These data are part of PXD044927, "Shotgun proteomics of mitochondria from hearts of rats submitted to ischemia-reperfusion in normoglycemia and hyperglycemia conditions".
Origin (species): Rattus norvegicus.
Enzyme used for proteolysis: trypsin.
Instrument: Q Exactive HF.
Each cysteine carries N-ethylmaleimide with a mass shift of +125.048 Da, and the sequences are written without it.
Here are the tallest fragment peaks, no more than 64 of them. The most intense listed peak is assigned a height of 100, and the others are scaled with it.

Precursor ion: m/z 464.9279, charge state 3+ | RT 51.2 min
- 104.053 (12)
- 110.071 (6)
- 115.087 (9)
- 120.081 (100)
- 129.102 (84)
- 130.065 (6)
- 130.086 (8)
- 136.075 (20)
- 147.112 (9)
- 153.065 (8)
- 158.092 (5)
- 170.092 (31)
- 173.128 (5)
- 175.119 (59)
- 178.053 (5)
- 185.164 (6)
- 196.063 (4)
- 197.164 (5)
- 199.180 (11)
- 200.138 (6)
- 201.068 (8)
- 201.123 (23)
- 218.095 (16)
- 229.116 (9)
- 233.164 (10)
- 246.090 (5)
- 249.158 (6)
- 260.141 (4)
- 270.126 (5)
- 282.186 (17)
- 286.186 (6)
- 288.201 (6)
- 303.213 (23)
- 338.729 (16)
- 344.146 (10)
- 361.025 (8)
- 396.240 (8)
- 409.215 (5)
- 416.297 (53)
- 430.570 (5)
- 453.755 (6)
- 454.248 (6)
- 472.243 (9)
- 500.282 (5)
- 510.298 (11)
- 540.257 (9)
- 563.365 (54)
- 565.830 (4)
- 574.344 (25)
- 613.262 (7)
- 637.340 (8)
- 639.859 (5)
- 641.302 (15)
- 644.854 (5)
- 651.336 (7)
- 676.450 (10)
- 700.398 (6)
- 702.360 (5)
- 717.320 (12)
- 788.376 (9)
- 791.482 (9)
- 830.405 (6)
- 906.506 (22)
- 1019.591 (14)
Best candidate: NMKLDDLFLKR
Confidence: almost certain
PTMs: none | Calculated monoisotopic mass: 1391.7595 Da | Precursor error: +1.7 ppm | Protein match: Leucine-rich PPR motif-containing protein, mitochondrial (Lrpprc, Q5SGE0) | Location: 1346-1356 | Residues whose order the peaks leave open: none
Ion assignments: 120.081 immonium F; 175.119 y1; 563.365 y4; 416.297 y3; 574.344 y9(2+); 303.213 y2; 201.123 int(LD-CO); 906.506 y7; 282.186 y4(2+); 218.095 a2; 338.729 y5(2+); 1019.591 y8; 717.320 b6; 104.053 immonium M; 510.298 y8(2+); 344.146 int(LDD); 676.450 y5; 472.243 int(KLDD); 229.116 int(LD); 791.482 y6; 396.240 y6(2+); 286.186 y2-NH3; 453.755 y7(2+); 200.138 y3-NH3(2+); 830.405 b7; 639.859 y10(2+); 246.090 b2; 158.092 y1-NH3; 260.141 int(MK); 565.830 y9-NH3(2+)